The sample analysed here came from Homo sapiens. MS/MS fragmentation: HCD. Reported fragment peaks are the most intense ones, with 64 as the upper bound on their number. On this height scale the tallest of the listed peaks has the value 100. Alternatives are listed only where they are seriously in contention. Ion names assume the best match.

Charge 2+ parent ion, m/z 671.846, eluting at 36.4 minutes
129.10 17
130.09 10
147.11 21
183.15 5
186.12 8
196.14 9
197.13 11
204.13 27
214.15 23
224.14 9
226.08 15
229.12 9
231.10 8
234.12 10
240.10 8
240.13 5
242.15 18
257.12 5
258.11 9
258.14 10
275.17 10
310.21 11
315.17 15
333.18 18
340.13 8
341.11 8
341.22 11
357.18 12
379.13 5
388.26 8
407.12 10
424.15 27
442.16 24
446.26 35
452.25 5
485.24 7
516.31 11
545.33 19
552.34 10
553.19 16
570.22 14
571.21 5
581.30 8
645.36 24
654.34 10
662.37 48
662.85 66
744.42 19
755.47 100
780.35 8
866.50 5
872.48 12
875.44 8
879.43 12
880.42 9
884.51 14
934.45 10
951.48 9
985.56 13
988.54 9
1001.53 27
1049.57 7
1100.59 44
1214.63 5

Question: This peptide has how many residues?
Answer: The peptide is 12 residues long.

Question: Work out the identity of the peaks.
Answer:
  147.11 y1 +K
  204.13 y2 +G
  333.18 y3 +E
  446.26 y4 +L
  545.33 y5 +V
  755.47 y7 +PI
  884.51 y8 +E
  985.56 y9 +T
  1100.59 y10 +D
  1214.63 y11 +N
  129.10 y1-H2O
  130.09 y1-NH3
  186.12 y2-H2O
  315.17 y3-H2O
  866.50 y8-H2O
  226.08 b2-NH3
  340.13 b3-H2O
  341.11 b3-NH3
  442.16 b4-NH3
  570.22 b5-H2O
  571.21 b5-NH3
  780.35 b7-H2O
  879.43 b8-H2O
  880.42 b8-NH3
  662.85 p-H2O^2
  231.10 internal TE
  310.21 internal PIV
  552.34 internal PIVLE

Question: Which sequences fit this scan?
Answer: QNDTEPIVLEGK
Probability: 0.99
Next best: -

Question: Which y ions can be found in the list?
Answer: y1, y2, y3, y4, y5, y7, y8, y9, y10 and y11.

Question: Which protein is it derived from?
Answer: Cerebellin-2 (CBLN2, Q8IUK8), residues 52 to 63; the same sequence is also encoded elsewhere (other genes: 1).

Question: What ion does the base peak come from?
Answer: The ion at m/z 755.47 is y7, corresponding to the last 7 residues (PIVLEGK), charge 1+.

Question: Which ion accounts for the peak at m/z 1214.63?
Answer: It is y11 at m/z 1214.63: the last 11 residues (NDTEPIVLEGK), charge 1+.